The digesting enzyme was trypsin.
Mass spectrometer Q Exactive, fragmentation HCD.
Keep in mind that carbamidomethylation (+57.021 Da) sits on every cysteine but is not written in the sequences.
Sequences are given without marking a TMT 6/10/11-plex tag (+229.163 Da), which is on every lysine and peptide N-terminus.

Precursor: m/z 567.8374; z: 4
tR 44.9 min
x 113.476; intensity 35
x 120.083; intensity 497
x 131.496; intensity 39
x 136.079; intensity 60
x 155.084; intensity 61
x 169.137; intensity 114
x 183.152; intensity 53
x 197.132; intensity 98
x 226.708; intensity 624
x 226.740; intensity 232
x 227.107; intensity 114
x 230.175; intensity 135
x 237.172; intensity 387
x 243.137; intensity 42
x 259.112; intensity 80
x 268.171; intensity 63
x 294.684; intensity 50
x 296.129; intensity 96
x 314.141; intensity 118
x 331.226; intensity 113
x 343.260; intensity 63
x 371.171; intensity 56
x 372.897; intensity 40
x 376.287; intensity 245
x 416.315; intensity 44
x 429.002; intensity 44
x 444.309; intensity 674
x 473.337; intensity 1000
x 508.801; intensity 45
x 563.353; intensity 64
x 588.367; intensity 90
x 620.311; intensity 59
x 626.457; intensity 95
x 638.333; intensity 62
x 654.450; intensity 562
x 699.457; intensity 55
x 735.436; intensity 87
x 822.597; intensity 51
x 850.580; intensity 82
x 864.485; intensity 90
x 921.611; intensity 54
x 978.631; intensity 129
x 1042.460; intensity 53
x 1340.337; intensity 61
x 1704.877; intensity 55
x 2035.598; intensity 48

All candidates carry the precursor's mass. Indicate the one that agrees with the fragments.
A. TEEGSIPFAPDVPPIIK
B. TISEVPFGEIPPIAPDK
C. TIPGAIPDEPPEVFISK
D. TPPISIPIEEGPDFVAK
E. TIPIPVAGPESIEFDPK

TIPIPVAGPESIEFDPK, option E. b and y ions matched: 2 for A, 5 for B, 4 for C, 2 for D and 13 for E.

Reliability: 0.99
Ions assigned: 473.337 is y2; 444.309 is b2; 654.450 is b4; 120.083 is F immonium; 237.172 is y2 2+; 376.287 is y1; 230.175 is cleaved tag; 978.631 is b8; 314.141 is int(PES); 169.137 is int(PV-CO); 227.107 is int(PE); 331.226 is b1; 197.132 is int(PV); 296.129 is int(PES-H2O); 626.457 is a4; 864.485 is y5; 588.367 is y3; 735.436 is y4; 850.580 is b6; 268.171 is int(PVA); 155.084 is int(GP); 921.611 is b7; 294.684 is y3 2+; 416.315 is a2; 243.137 is int(IE)